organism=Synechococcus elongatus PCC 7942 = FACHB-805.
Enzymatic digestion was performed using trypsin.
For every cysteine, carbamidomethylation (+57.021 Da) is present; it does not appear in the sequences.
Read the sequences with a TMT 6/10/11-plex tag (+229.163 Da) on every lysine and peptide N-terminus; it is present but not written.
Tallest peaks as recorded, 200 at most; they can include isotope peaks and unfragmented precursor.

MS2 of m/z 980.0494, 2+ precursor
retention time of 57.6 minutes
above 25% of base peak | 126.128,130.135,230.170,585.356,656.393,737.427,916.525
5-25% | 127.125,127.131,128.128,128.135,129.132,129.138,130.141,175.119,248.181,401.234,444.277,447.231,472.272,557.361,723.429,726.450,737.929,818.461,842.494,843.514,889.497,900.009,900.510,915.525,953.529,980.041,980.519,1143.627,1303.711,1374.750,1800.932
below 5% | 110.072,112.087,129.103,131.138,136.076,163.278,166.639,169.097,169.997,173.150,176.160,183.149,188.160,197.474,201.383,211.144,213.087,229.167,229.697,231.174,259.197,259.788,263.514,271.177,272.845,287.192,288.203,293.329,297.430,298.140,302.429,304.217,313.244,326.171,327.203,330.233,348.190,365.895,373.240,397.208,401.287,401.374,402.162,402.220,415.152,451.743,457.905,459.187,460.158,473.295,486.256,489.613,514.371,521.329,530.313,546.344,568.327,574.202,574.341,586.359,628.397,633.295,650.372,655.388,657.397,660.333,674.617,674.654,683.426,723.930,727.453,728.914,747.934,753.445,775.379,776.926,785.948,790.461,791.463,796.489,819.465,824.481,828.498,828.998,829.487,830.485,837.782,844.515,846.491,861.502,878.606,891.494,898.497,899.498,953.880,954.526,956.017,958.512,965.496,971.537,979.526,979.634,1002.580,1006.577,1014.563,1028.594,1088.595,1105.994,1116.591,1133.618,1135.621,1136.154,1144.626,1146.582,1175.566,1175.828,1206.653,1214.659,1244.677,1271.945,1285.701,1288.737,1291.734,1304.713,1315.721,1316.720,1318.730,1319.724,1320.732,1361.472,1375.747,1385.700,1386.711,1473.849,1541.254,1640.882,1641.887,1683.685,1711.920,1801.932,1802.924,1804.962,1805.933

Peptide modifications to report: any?
The answer is no.

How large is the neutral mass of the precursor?
The m/z less the proton mass (1.00728), all multiplied by 2, is 1958.084 Da.

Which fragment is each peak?
126.13 → tag reporter
127.13 → tag reporter
127.13 → tag reporter
128.13 → tag reporter
128.14 → tag reporter
129.13 → tag reporter
129.14 → tag reporter
130.14 → tag reporter
130.14 → tag reporter
131.14 → tag reporter
136.08 → immonium Y
169.10 → int(AP)
183.15 → int(PI-CO)
211.14 → int(PI)
230.17 → intact tag
231.17 → intact tag M+1
259.20 → a(1)
287.19 → b(1)
298.14 → int(PAE)
326.17 → int(PID)
373.24 → a(2)
397.21 → int(PIDA)
401.23 → b(2)
444.28 → a(3)
472.27 → b(3)
486.26 → y(5)
521.33 → int(YK)
557.36 → a(4)
568.33 → b(4)-NH3
585.36 → b(4)
586.36 → b(4) M+1
628.40 → a(5)
650.37 → int(EYK)
656.39 → b(5)
657.40 → b(5) M+1
683.43 → int(KPID)
728.91 → b(10)-NH3(2+)
737.43 → b(10)(2+)
737.93 → b(10)(2+) M+1
753.45 → b(6)
785.95 → b(11)(2+)
796.49 → a(7)
818.46 → int(PAEYK)
819.47 → int(PAEYK) M+1
824.48 → b(7)
842.49 → b(12)(2+)
843.51 → y(6)
844.52 → y(6) M+1
891.49 → b(13)-NH3(2+)
900.01 → b(13)(2+)
900.51 → b(13)(2+) M+1
953.53 → b(8)
954.53 → b(8) M+1
971.54 → precursor-NH3(2+)
1006.58 → y(7)
1088.60 → a(9)
1116.59 → b(9)
1135.62 → y(8)
1206.65 → y(9)
1285.70 → y(10)-H2O
1303.71 → y(10)
1304.71 → y(10) M+1
1374.75 → y(11)
1375.75 → y(11) M+1
1473.85 → b(10)

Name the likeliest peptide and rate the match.
GNALAPAEYKPIDAA
Certainty: confident, 99%
Next best: none

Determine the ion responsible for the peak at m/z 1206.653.
The identity of the m/z 1206.653 peak is y(9): the last 9 residues (AEYKPIDAA), charge 1+.

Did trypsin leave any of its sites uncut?
No, none.

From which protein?
Geranylgeranyl reductase (Synpcc7942_0385, Q31RA2), residues 443 to 457.